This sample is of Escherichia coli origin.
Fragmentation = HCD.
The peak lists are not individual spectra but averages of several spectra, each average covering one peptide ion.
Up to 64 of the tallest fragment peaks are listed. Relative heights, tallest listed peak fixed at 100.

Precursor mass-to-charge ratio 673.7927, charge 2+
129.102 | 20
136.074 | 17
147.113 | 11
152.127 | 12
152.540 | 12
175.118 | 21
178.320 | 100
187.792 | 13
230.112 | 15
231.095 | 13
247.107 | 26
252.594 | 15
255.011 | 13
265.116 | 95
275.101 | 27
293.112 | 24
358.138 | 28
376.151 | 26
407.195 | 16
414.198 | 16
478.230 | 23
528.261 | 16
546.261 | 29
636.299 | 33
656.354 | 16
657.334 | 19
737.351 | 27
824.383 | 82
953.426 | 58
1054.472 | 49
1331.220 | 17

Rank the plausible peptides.
1. EYTESTSAAMEK [almost certain, 99%]

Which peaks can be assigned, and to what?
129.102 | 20 y1-H2O
136.074 | 17 immonium Y
147.113 | 11 y1
152.127 | 12 n/a
152.540 | 12 n/a
175.118 | 21 n/a
178.320 | 100 n/a
187.792 | 13 n/a
230.112 | 15 internal-SAA
231.095 | 13 internal-TE
247.107 | 26 n/a
252.594 | 15 n/a
255.011 | 13 n/a
265.116 | 95 a2
275.101 | 27 b2-H2O
293.112 | 24 b2
358.138 | 28 n/a
376.151 | 26 b3-H2O
407.195 | 16 y3
414.198 | 16 n/a
478.230 | 23 y4
528.261 | 16 n/a
546.261 | 29 n/a
636.299 | 33 y6
656.354 | 16 n/a
657.334 | 19 n/a
737.351 | 27 y7
824.383 | 82 y8
953.426 | 58 y9
1054.472 | 49 y10
1331.220 | 17 n/a

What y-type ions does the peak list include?
y1, y3, y4, y6, y7, y8, y9 and y10.

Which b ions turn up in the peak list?
b2.

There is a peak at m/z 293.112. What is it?
What appears at m/z 293.112 is b2, namely the first 2 residues (EY), charge 1+.

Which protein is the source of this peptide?
Bifunctional chorismate mutase/prephenate dehydratase (pheA, P0A9J8), residues 229 to 240.